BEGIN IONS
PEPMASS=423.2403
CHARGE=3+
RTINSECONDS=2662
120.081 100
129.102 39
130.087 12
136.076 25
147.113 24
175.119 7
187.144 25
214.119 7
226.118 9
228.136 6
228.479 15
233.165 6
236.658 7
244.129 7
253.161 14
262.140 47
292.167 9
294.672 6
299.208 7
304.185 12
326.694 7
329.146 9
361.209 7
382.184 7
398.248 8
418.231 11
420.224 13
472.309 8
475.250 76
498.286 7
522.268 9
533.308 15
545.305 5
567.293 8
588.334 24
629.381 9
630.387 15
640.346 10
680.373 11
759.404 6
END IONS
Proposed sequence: YKQIFLGGVDK, almost certain, 99%
Bonds covered: 9 of 10
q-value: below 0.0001
Explained peaks: imm(F) at 120.081, y5 at 475.250, y2 at 262.140, y1-H2O at 129.102, imm(Y) at 136.076, y1 at 147.113, y6 at 588.334, b4 at 533.308, b3 at 420.224, y1-NH3 at 130.087, y4 at 418.231, b5 at 680.373, b2 at 292.167, internal-GGVD at 329.146, y3 at 361.209, internal-GGV at 214.119, y2-H2O at 244.129, y6++ at 294.672, internal-LGG at 228.136

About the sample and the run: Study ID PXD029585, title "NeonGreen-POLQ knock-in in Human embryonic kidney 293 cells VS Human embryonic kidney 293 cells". Organism(s): Homo sapiens. The sample: strain: HEK-293T; material: nuclear extract; extract: mNeonGreen-Trap immunoprecipitation. The proteins were cleaved with trypsin. The mass spectrometer used was Orbitrap Exploris 480, with HCD as the fragmentation method.